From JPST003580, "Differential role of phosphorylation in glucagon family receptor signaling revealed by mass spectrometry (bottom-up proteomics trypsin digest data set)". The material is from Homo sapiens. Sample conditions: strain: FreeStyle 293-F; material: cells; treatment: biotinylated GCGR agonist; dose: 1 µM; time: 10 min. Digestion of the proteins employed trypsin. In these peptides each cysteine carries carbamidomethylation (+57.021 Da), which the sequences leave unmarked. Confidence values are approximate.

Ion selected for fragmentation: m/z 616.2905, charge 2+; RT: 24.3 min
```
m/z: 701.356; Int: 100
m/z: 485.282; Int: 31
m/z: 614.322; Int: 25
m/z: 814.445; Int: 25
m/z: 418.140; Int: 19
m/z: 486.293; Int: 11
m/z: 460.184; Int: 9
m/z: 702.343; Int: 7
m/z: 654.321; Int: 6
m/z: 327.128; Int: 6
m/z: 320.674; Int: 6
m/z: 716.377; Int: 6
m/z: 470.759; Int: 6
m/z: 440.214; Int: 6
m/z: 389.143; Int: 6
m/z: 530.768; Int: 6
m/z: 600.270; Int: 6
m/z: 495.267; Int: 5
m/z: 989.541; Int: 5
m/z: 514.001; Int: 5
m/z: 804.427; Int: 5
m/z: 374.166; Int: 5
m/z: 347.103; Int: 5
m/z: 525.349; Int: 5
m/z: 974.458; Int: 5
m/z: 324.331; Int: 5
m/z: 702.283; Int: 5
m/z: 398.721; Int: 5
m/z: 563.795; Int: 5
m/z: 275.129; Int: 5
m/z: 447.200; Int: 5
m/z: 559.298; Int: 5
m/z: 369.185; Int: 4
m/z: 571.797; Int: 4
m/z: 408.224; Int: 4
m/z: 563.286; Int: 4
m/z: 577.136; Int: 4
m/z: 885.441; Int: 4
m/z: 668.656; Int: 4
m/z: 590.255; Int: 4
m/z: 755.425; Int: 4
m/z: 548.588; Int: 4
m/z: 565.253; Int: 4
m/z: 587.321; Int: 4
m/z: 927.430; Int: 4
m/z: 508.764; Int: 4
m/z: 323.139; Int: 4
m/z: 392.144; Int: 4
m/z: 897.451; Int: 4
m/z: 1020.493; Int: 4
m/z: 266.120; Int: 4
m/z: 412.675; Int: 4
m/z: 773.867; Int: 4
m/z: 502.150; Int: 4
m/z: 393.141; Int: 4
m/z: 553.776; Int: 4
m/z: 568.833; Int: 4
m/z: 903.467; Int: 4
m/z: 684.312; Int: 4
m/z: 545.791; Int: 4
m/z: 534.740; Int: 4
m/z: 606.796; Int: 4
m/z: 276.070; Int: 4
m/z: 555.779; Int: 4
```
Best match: AADCISEPVNR
Estimated confidence: firm
Next best: none in contention
Modified residues: only the fixed ones | Formula: C49H82N16O19S | Calculated monoisotopic mass: 1230.5663 Da | Bonds covered: 5 of 10 | Protein match: Glycerol-3-phosphate dehydrogenase, mitochondrial (GPD2, P43304) | Organism: Homo sapiens | Stretches of unproven order: A1-D3, P8-R11
Labelled peaks:
ion	m/z
ADC internal	347.10
y(7)-H2O²⁺	398.72
b(4)	418.14
EPVN internal	440.21
ADCI internal	460.18
y(4)	485.28
y(5)	614.32
y(6)	701.36
y(7)	814.45
y(8)	974.46